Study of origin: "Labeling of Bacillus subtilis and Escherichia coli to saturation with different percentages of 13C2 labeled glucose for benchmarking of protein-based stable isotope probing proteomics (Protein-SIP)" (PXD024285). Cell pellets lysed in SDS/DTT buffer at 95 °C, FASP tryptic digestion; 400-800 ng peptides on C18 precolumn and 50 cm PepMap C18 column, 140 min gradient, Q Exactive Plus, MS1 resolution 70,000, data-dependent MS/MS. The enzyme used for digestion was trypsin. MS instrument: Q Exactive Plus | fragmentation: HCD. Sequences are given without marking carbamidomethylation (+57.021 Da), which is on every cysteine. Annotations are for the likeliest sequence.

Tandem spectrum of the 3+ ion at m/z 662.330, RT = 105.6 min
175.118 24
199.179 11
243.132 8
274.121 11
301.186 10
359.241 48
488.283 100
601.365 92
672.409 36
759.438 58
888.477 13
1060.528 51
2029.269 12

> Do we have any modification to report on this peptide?
No modification to report.

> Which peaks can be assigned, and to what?
175.118: y1
359.241: y3
488.283: y4
601.365: y5
301.186: y5 2+
672.409: y6
759.438: y7
888.477: y8
1060.528: y10
274.121: b3
243.132: internal IE

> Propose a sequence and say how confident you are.
AAMFLYEVGDESAIEALR, confident, 99%

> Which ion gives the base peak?
m/z 488.283 is y4: the last 4 residues (EALR), charge 1+.